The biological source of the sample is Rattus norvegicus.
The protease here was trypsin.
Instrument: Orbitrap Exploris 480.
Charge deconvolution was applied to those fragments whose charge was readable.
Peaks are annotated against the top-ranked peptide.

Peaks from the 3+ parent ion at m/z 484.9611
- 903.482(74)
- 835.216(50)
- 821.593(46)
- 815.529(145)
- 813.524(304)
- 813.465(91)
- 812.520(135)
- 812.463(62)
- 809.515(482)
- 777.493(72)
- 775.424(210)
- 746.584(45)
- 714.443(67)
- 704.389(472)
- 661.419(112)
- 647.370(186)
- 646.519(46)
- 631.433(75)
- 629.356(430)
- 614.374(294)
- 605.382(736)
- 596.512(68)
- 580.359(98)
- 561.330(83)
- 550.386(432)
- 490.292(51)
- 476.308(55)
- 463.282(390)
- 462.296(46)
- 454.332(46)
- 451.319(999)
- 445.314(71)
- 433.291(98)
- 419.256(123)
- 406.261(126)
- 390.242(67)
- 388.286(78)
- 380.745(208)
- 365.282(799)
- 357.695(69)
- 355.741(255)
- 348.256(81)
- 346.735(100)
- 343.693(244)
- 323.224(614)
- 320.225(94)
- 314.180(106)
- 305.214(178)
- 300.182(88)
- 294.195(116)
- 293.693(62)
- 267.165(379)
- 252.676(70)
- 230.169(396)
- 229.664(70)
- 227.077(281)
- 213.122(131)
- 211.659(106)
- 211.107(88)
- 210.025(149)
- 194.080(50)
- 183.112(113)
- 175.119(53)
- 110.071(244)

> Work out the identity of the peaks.
y1 at 451.319; y2 at 550.386; b1 at 406.261; b2 at 463.282; b4 at 647.370; b5 at 704.389; b6 at 775.424; b7 at 903.482; y3-NH3 at 661.419; b4-H2O at 629.356; whole tag at 305.214

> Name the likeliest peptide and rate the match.
#1 (+304.21)-TGPSGAQVK(+304.21), 99%

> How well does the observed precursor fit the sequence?
The theoretical m/z is 484.9604, which gives an error of +1.5 ppm.

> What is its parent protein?
Treacher Collins Franceschetti syndrome 1, homolog (Predicted), isoform CRA_a (Tcof1_predicted, A6IXE0), residues 640 to 648 (shared; other genes: 1).

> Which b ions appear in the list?
b1, b2, b4, b5, b6 and b7.

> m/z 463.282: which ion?
The peak at m/z 463.282 is assigned to b2, which represents the first 2 residues (TG), charge 1+.